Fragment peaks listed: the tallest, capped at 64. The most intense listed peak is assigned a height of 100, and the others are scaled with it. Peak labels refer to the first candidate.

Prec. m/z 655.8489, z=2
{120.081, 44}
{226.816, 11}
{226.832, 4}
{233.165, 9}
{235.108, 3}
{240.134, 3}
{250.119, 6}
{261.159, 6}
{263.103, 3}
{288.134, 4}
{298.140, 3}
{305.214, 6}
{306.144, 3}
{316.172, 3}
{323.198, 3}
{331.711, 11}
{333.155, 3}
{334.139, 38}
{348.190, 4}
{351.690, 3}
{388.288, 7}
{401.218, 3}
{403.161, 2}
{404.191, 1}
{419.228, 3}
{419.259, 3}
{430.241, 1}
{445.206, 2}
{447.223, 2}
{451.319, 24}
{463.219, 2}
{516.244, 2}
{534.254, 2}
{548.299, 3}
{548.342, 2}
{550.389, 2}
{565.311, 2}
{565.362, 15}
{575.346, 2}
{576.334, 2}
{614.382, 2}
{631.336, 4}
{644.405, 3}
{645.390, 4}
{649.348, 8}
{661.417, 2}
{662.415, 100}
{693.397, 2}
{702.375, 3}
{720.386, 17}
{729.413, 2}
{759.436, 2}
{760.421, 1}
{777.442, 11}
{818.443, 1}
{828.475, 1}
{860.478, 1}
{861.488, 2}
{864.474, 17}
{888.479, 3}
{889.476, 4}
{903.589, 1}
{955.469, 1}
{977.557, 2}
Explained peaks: 120.081 imm. F | 233.165 FL-CO internal | 235.108 DF-CO internal | 261.159 FL internal | 263.103 DF internal | 305.214 whole tag | 306.144 a3 | 334.139 b3 | 348.190 FLS internal | 419.228 a4 | 447.223 b4 | 451.319 y1 | 463.219 DFLS internal | 516.244 b5-H2O | 534.254 b5 | 565.362 y2 | 644.405 y3-H2O | 645.390 y3-NH3 | 662.415 y3 | 759.436 y4-H2O | 760.421 y4-NH3 | 777.442 y4 | 864.474 y5 | 977.557 y6
Interpretation: ADFLSDPNK(+304.21)
Probability correct: 99%
Other candidates: none found
Modifications: a TMTpro tag on K9; Monoisotopic mass: 1309.6839 Da; Precursor mass error: -0.5 ppm; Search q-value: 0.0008; Observed mass: 1309.683 Da; Order taken from the database: A1-F3

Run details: Digestion: trypsin. Spectrometer: Orbitrap Fusion Lumos.